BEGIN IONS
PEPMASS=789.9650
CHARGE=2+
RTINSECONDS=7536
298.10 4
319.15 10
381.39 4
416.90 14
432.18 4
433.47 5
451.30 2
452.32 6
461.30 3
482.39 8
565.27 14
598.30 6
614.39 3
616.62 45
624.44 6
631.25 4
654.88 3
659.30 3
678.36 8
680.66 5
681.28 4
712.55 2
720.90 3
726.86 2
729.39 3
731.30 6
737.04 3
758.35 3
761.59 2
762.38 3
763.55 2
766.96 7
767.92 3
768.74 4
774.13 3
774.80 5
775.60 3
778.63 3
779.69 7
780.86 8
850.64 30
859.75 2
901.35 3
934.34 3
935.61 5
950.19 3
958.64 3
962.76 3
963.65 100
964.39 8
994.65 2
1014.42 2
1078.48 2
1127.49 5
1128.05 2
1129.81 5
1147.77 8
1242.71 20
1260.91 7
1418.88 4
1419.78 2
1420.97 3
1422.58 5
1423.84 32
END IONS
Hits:
* [+304.2071]-FIITALPSIYH	almost certain
Modifications: a TMTpro tag on the N-terminus
Chemical formula: C71[13C]7H120N14[15N]2O18
Monoisotopic mass: 1577.9142 Da
Intensity explained: 65%
Bonds covered: 9 of 10
Species: Mus musculus
Neutral mass: 1577.915 Da
Cleavage: one end was not made by the enzyme
Residues whose order the peaks leave open: P7-S8
What each peak is: 319.15 (y2+); 432.18 (y3+); 616.62 (y5+); 729.39 (y6+); 451.30 (y8++); 452.32 (b1+); 565.27 (b2+); 678.36 (b3+); 779.69 (b4+); 850.64 (b5+); 963.65 (b6+); 1147.77 (b8+); 1260.91 (b9+); 1423.84 (b10+); 598.30 (y5-H2O+); 761.59 (b4-H2O+); 1129.81 (b8-H2O+); 1242.71 (b9-H2O+); 935.61 (a6+); 780.86 (precursor-H2O++)

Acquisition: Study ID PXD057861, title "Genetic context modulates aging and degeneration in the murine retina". Origin (species): Mus musculus. Experimental condition: material: retina; mixed conditions: nine mouse strains at 4, 12 and 18 months, both sexes, plus pooled carrier channel. Cleaved with trypsin. Instrument = Orbitrap Eclipse; fragmentation = CID. Fragments were measured at unit resolution, so match them within 0.5 m/z.